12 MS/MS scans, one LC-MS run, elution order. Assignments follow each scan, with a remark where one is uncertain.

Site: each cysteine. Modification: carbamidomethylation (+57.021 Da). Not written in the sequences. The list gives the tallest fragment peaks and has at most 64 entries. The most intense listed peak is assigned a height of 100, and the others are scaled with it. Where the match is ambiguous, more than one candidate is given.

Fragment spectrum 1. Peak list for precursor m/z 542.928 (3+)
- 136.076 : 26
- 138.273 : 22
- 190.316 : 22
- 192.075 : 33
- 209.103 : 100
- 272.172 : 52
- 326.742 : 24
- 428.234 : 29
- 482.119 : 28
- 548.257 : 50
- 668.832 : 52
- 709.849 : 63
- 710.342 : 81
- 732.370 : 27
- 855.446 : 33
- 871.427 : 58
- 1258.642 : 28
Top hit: AHPGNAAHPGSGATEPR
P(correct): 90%
Chemical formula: C67H103N25O23 | Protein match: Coiled-coil domain-containing protein 107 (CCDC107, Q8WV48) | Order not fixed by the main ion series: A1-H2, P3-A6, A7-H8, P9-E15, P16-R17
Annotated peaks: 209.103 [b2+] | 272.172 [y2+] | 548.257 [b6+] | 709.849 [y15++] | 871.427 [y9+]

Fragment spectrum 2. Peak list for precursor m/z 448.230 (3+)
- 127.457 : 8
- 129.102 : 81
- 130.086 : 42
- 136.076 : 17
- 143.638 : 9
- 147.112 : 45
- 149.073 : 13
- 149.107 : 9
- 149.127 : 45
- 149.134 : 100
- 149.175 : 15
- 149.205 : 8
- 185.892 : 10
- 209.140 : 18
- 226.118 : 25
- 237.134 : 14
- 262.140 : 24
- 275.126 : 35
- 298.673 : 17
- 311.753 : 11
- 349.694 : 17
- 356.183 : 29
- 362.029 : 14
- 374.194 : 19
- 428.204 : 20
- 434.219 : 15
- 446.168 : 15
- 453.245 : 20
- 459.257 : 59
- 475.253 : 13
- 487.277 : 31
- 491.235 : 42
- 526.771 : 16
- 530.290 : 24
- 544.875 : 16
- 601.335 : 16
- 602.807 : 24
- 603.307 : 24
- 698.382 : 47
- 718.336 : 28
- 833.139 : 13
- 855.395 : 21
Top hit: KAPSCTPAAPQSK
P(correct): 90%
Chemical formula: C56H95N17O19S | Protein match: Leucine-rich repeat, immunoglobulin-like domain and transmembrane domain-containing protein 2 (LRIT2, A6NDA9) | Order not fixed by the main ion series: K1-T6, P10-S12
Annotated peaks: 129.102 [y1-H2O+] | 130.086 [y1-NH3+] | 147.112 [y1+] | 349.694 [y7++] | 446.168 [internal-PSCT] | 459.257 [y4+] | 530.290 [y5+] | 601.335 [y6+] | 698.382 [y7+]
Further peaks fit a co-eluting peptide: HHVLHDQNVDK (3+, m/z 447.89): 262.140 [y2+] | 275.126 [b2+] | 374.194 [b3+] | 475.253 [y4+] | 487.277 [b4+] | 603.307 [y5+] | 718.336 [y6+] | 855.395 [y7+]

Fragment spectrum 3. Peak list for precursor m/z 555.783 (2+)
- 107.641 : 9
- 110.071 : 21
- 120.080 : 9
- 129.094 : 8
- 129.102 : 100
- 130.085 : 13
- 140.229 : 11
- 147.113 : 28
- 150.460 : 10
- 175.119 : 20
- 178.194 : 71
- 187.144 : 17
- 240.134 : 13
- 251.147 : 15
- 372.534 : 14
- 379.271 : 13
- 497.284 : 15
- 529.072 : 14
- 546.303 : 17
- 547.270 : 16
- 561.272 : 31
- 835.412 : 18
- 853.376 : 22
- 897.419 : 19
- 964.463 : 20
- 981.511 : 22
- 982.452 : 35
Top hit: KGYQGAMVEK
P(correct): 90%
Chemical formula: C48H79N13O15S | Protein match: Rhodopsin kinase GRK1 (GRK1, Q15835) | Order not fixed by the main ion series: G2-V8
Annotated peaks: 129.102 [y1-H2O+] | 130.085 [y1-NH3+] | 147.113 [y1+] | 547.270 [precursor-NH3++] | 835.412 [b8+] | 964.463 [b9+] | 982.452 [y9+]

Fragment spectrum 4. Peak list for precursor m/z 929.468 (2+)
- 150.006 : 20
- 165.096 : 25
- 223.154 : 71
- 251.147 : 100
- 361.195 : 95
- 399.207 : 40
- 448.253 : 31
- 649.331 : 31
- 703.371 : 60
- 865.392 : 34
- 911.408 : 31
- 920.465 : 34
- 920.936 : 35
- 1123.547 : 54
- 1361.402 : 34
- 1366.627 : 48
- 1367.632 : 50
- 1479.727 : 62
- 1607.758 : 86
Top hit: HLQLNETSTANHIHSR
P(correct): 90%
Chemical formula: C77H124N28O26 | Protein match: Transmembrane protein 41A (TMEM41A, Q96HV5) | Order not fixed by the main ion series: H1-L2, N5-E6, T7-I13, H14-R16
Annotated peaks: 223.154 [a2+] | 251.147 [b2+] | 361.195 [b3-H2O+] | 399.207 [y3+] | 920.465 [precursor-H2O++] | 920.936 [precursor-NH3++] | 1123.547 [y10+] | 1366.627 [y12+] | 1367.632 [y12+ iso1] | 1479.727 [y13+] | 1607.758 [y14+]

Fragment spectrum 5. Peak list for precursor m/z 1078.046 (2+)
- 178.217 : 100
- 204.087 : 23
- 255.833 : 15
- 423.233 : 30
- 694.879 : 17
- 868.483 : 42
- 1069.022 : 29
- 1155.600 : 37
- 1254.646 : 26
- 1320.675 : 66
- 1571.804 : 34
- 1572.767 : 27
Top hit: VADGQISTEVSEAPVANDKPK
P(correct): 60%
Not ruled out: anything else (prob. 40%)
Annotated peaks: 868.483 [y8+] | 1069.022 [precursor-H2O++] | 1155.600 [y11+] | 1254.646 [y12+] | 1571.804 [y15+]

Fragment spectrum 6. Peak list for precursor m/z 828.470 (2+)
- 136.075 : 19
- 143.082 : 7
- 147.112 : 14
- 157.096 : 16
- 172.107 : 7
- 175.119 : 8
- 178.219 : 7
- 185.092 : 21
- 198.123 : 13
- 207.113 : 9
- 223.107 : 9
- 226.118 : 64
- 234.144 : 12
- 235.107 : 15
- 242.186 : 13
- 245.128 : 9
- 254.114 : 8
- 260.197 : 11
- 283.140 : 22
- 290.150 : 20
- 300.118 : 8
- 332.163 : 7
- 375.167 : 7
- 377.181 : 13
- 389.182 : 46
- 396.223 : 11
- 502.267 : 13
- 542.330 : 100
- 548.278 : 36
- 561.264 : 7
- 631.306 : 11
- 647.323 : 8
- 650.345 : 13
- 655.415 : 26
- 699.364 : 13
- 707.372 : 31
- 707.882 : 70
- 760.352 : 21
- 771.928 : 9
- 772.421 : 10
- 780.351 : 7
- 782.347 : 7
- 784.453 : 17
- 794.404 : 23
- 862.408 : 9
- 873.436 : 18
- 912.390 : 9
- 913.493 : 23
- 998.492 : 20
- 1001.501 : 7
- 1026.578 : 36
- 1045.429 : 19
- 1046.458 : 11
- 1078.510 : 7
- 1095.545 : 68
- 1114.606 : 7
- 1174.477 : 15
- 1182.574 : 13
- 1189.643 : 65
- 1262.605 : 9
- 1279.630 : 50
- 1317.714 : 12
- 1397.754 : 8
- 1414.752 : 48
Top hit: LKPQYLEELPGQLK
P(correct): 99%
Chemical formula: C77H126N18O22 | Protein match: Glutathione S-transferase Mu 3 (GSTM3, P21266) | Order not fixed by the main ion series: P10-Q12
Annotated peaks: 136.075 [imm. Y] | 147.112 [y1+] | 242.186 [b2+] | 260.197 [y2+] | 283.140 [internal-PGQ] | 389.182 [internal-PQY] | 396.223 [internal-LPGQ] | 502.267 [internal-PQYL] | 542.330 [y5+] | 631.306 [internal-PQYLE] | 650.345 [y11-H2O++] | 655.415 [y6+] | 699.364 [y12-NH3++] | 707.882 [y12++] | 760.352 [internal-PQYLEE] | 771.928 [y13++] | 784.453 [y7+] | 913.493 [y8+] | 1026.578 [y9+] | 1114.606 [b9+] | 1189.643 [y10+] | 1317.714 [y11+] | 1414.752 [y12+]

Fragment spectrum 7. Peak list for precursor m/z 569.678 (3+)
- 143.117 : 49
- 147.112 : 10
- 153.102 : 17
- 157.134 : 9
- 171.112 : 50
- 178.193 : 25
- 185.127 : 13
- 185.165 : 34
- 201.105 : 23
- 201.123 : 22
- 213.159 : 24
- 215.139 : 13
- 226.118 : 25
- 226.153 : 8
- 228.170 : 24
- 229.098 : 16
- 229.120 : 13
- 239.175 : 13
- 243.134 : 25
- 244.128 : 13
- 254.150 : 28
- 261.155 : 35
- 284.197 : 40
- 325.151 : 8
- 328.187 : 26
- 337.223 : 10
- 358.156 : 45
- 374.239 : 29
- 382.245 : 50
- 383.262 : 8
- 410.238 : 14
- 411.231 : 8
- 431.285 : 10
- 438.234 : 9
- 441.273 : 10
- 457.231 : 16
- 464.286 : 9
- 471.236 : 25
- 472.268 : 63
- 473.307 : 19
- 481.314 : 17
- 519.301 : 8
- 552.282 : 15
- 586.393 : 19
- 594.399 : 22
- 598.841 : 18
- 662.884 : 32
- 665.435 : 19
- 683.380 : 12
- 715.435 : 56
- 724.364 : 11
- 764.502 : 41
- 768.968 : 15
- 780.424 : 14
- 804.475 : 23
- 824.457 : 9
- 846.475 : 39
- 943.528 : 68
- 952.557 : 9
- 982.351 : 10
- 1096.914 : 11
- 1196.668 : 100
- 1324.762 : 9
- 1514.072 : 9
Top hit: VAIVKPGVPMEIVLNK
P(correct): 99%
Chemical formula: C79H139N19O20S | Protein match: Hypoxia up-regulated protein 1 (HYOU1, Q9Y4L1) | Order not fixed by the main ion series: P6-G7
Annotated peaks: 143.117 [a2+] | 147.112 [y1+] | 153.102 [b2-H2O+] | 157.134 [internal-AI-CO] | 171.112 [b2+] | 185.127 [internal-AI] | 185.165 [internal-IV-CO] | 201.105 [internal-PM-CO] | 213.159 [internal-IV] | 215.139 [internal-EI-CO] | 226.153 [internal-KP] | 228.170 [internal-VK] | 229.098 [internal-PM] | 243.134 [internal-EI] | 244.128 [y2-NH3+] | 254.150 [internal-PGV] | 261.155 [y2+] | 284.197 [b3+] | 374.239 [y3+] | 382.245 [internal-VKPG] | 383.262 [b4+] | 431.285 [b9++] | 472.268 [y8++] | 473.307 [y4+] | 586.393 [y5+] | 598.841 [y11++] | 662.884 [y12++] | 665.435 [b7+] | 683.380 [internal-PMEIVL] | 715.435 [y6+] | 764.502 [b8+] | 768.968 [y14++] | 804.475 [y15++] | 846.475 [y7+] | 943.528 [y8+] | 1196.668 [y11+] | 1324.762 [y12+]

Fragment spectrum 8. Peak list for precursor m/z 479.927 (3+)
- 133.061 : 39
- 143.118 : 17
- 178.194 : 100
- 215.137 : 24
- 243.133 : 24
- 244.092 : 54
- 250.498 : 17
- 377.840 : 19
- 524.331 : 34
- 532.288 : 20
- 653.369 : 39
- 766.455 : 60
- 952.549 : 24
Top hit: DQLESVLEVLHR
P(correct): 90%
Chemical formula: C62H104N18O21 | Protein match: Pleckstrin homology domain-containing family A member 7 (PLEKHA7, Q6IQ23) | Order not fixed by the main ion series: D1-Q2, L3-E4, S5-V6, V9-R12
Annotated peaks: 215.137 [internal-LE-CO] | 243.133 [internal-LE] | 244.092 [b2+] | 524.331 [y4+] | 532.288 [y9-H2O++] | 653.369 [y5+] | 766.455 [y6+] | 952.549 [y8+]

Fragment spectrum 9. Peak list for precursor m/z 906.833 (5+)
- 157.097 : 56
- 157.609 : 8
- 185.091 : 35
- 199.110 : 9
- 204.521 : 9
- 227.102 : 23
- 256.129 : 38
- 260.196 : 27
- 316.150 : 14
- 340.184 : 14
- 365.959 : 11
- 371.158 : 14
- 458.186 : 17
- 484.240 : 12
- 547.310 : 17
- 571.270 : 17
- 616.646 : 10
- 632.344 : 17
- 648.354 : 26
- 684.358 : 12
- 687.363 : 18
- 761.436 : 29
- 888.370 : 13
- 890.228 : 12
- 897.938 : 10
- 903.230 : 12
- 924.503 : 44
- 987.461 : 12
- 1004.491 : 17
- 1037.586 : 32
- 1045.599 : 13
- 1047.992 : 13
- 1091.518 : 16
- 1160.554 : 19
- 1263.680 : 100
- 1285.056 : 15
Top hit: SPASDLLSFDSNKIESEEVYHGTMEEDKQPEIYLTATDLK
P(correct): 90%
Chemical formula: C197H305N47O73S | Protein match: Interphotoreceptor matrix proteoglycan 1 (IMPG1, Q17R60) | Order not fixed by the main ion series: S1-P2, S4-D5, S8-H21, G22-Q29, P30-E31, A36-D38, L39-K40
Annotated peaks: 157.097 [a2+] | 185.091 [b2+] | 227.102 [internal-PE] | 256.129 [b3+] | 260.196 [y2+] | 316.150 [internal-SDL] | 340.184 [internal-PEI] | 371.158 [internal-PASD] | 458.186 [b5+] | 484.240 [internal-PASDL] | 547.310 [y5+] | 571.270 [b6+] | 632.344 [y11++] | 648.354 [y6+] | 684.358 [b7+] | 687.363 [y12-H2O++] | 761.436 [y7+] | 903.230 [precursor-H2O^5] | 924.503 [y8+] | 1037.586 [y9+] | 1091.518 [y19++] | 1263.680 [y11+]

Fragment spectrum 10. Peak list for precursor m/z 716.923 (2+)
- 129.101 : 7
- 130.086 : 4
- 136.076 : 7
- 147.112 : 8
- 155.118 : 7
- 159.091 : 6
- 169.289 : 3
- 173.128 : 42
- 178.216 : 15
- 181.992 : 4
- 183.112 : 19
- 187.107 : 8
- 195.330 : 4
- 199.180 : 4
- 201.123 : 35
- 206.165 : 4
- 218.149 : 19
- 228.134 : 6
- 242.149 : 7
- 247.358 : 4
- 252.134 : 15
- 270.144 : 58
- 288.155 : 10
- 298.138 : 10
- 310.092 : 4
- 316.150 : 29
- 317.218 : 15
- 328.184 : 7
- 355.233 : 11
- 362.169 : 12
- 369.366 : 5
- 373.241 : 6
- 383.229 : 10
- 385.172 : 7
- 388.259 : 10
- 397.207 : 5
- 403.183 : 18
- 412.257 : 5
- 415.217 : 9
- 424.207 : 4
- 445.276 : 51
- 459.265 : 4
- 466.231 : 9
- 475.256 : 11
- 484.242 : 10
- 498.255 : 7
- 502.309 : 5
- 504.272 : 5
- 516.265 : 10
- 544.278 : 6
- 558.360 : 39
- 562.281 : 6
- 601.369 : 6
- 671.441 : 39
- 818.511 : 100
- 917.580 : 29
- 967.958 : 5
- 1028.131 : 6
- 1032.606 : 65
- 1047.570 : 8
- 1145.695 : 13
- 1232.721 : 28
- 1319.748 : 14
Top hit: LSSLDVFIIGAVAK
P(correct): 99%
Chemical formula: C67H113N15O19 | Protein match: Peroxisomal membrane protein PMP34 (SLC25A17, O43808) | Order not fixed by the main ion series: G10-A11
Annotated peaks: 129.101 [y1-H2O+] | 130.086 [y1-NH3+] | 147.112 [y1+] | 173.128 [a2+] | 183.112 [b2-H2O+] | 201.123 [b2+] | 218.149 [y2+] | 228.134 [internal-GAV] | 242.149 [internal-IGA] | 270.144 [b3-H2O+] | 288.155 [b3+] | 298.138 [internal-SLD-H2O] | 316.150 [internal-SLD] | 317.218 [y3+] | 328.184 [internal-LDV] | 355.233 [internal-IIGA] | 362.169 [internal-DVF] | 383.229 [b4-H2O+] | 403.183 [internal-SSLD] | 415.217 [internal-SLDV] | 445.276 [y5+] | 475.256 [internal-LDVF] | 498.255 [b5-H2O+] | 516.265 [b5+] | 558.360 [y6+] | 671.441 [y7+] | 818.511 [y8+] | 917.580 [y9+] | 1032.606 [y10+] | 1145.695 [y11+] | 1232.721 [y12+] | 1319.748 [y13+]

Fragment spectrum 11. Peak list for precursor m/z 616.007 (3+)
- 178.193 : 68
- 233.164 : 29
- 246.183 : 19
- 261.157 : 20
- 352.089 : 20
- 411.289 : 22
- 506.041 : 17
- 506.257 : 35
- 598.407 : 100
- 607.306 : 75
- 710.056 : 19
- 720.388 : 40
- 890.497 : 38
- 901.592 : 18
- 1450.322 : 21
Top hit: FLEPWLGLGLLTSTGNK
P(correct): 90%
Chemical formula: C87H136N20O24 | Protein match: Cytochrome P450 4V2 (CYP4V2, Q6ZWL3) | Order not fixed by the main ion series: F1-L2, E3-L8, G9-L10, S13-K17
Annotated peaks: 233.164 [a2+] | 261.157 [b2+] | 506.257 [y5+] | 607.306 [y6+] | 720.388 [y7+] | 890.497 [y9+]

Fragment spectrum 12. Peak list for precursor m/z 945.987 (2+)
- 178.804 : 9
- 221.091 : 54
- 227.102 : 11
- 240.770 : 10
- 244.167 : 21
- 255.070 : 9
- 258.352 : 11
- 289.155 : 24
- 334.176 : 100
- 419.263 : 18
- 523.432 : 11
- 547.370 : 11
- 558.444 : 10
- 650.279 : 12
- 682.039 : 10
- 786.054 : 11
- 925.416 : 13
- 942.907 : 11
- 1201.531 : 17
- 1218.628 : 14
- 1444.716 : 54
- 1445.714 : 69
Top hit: YGLIPEEFFQFLYPK
P(correct): 90%
Chemical formula: C96H131N17O23 | Protein match: ATP synthase peripheral stalk subunit b, mitochondrial (ATP5PB, P24539) | Order not fixed by the main ion series: Y1-G2, P5-E6, E7-Y13, P14-K15
Annotated peaks: 221.091 [b2+] | 227.102 [internal-PE] | 244.167 [y2+] | 334.176 [b3+] | 650.279 [internal-PEEFF] | 1218.628 [y9+] | 1444.716 [y11+] | 1445.714 [y11+ iso1]

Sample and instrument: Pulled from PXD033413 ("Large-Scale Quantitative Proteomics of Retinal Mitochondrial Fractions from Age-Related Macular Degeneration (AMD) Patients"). The origin of the sample is Homo sapiens. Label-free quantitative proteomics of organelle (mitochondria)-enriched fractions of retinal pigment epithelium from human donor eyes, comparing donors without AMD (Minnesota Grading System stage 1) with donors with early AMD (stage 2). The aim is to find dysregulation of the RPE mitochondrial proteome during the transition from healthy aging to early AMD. Conditions of this sample: material: retinal pigment epithelium, organelle-enriched fraction; clinical group: early AMD (Minnesota Grading System stage 2). Enzymatic digestion was performed using trypsin. Instrument = Orbitrap Fusion Lumos.